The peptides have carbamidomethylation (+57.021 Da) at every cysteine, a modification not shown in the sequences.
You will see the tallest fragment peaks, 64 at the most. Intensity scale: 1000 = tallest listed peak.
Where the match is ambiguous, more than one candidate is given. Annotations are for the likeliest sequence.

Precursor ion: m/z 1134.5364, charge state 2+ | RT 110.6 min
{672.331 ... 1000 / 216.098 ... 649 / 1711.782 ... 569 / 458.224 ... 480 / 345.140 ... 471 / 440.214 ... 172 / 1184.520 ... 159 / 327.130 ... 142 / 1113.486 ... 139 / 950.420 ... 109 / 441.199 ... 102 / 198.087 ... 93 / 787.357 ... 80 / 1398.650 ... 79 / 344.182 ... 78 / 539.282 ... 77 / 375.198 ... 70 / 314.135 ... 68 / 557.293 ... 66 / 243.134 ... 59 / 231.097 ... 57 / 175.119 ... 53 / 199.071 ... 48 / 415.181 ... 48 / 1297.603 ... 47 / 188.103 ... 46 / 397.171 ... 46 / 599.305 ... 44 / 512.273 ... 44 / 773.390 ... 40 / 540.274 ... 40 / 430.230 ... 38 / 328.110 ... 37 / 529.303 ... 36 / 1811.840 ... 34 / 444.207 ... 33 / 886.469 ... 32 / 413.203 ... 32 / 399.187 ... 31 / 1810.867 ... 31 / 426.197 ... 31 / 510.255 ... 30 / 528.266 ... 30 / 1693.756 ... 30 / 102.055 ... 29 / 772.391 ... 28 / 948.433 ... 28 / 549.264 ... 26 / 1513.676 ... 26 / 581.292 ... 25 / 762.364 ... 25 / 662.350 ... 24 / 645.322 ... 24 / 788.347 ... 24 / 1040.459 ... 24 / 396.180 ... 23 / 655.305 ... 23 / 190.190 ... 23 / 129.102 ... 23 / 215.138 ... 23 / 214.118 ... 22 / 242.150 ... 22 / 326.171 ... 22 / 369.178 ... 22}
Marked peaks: 102.06 imm(E), 175.12 y1, 188.10 a2, 198.09 b2-H2O, 199.07 b2-NH3, 215.14 internal TL, 216.10 b2, 231.10 internal TE, 243.13 internal EL, 314.14 internal PTD, 326.17 internal TEL-H2O, 327.13 b3-H2O, 328.11 b3-NH3, 344.18 internal TEL, 345.14 b3, 369.18 internal PAEA, 375.20 y3, 413.20 internal VPTD, 415.18 internal PTDT, 430.23 a4, 440.21 b4-H2O, 441.20 b4-NH3, 458.22 b4, 528.27 internal PTDTL, 539.28 b5-H2O, 557.29 b5, 599.31 internal PTDTLA, 655.31 y6-NH3, 672.33 y6, 787.36 y7, 950.42 y8, 1113.49 y9, 1184.52 y10, 1297.60 y11, 1398.65 y12, 1513.68 y13, 1693.76 y15-H2O, 1711.78 y15
Putative peptide: NTELVPTDTLAYYDPAEAER
Confidence in the match: 99%
Elemental formula: C99H150N24O37; Calculated monoisotopic mass: 2267.0594 Da; Error: -0.5 ppm; Share of listed intensity explained: 87%; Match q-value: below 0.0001

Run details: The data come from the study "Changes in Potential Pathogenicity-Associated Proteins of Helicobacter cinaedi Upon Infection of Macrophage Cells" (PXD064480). Source species: Helicobacter cinaedi CCUG 18818 = ATCC BAA-847. Peptides were produced with trypsin as the protease. MS used: Q Exactive HF.